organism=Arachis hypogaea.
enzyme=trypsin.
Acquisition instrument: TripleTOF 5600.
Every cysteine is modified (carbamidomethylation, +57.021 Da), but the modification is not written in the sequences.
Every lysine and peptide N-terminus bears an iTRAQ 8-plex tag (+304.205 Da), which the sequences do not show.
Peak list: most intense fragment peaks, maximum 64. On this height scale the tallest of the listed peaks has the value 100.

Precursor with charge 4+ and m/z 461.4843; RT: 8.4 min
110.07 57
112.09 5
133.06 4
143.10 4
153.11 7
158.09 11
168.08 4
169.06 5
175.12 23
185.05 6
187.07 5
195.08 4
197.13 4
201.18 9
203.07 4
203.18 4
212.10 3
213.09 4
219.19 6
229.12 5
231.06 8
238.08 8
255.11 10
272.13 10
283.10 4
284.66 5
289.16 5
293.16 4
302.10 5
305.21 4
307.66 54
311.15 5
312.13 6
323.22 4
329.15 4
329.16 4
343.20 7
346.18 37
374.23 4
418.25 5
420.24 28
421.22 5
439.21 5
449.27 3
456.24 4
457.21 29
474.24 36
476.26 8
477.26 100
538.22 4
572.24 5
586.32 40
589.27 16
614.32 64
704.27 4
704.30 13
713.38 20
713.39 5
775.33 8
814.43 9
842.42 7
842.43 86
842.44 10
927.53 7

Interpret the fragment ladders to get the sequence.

The neutral mass is 1841.908 Da for the 4+ precursor at m/z 461.4843.

y ions: C-terminus first, starting mass water plus a proton (19.018):
y1 175.12: +156.10 = R
y2 289.16: +114.04 = N
y3 346.18: +57.02 = G
y4 474.24: +128.06 = Q
y5 589.27: +115.03 = D
y6 704.30: +115.03 = perhaps D
y7 775.33: +71.03 = A
From the final y ion to the full peptide (MH+): 1067.59 = a gap that this step does not resolve

b series, reading in from the N-terminus, initial value a proton (1.007):
b1 420.24: +419.23 = perhaps D, after taking off the terminal +304.21
b2 477.26: +57.02 = G
b3 614.32: +137.06 = H
b4 713.39: +99.07 = V
b5 842.43: +129.04 = E

Given the precursor mass, the b ion at 842.43 and the y ion at 775.33 break bonds that are 226.16 apart: perhaps L/I + L/I

Together the steps give <gap 419.23>GHVE<gap 226.16>A<gap 115.03>DQGNR, with each open stretch written as its mass.

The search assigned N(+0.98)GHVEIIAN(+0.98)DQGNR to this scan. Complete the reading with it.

419.23 Da is (+304.21)-N(+0.98), whose residues add up to 419.232.
226.16 Da is II, whose residues add up to 226.168.
115.03 Da is N(+0.98), whose residues add up to 115.027.
The peptide's calculated mass is 1841.917 Da.

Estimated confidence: confident
Peak labels:
110.07 → imm(H)
112.09 → imm(R-NH3)
158.09 → y1-NH3
175.12 → y1
187.07 → internal AN(+0.98)
203.07 → internal N(+0.98)D-CO
231.06 → internal N(+0.98)D
272.13 → y2-NH3
289.16 → y2
302.10 → internal AN(+0.98)D
307.66 → b3^2
329.16 → y3-NH3
346.18 → y3
420.24 → b1
449.27 → a2
457.21 → y4-NH3
474.24 → y4
477.26 → b2
572.24 → y5-NH3
586.32 → a3
589.27 → y5
614.32 → b3
704.30 → y6
713.39 → b4
775.33 → y7
814.43 → a5
842.43 → b5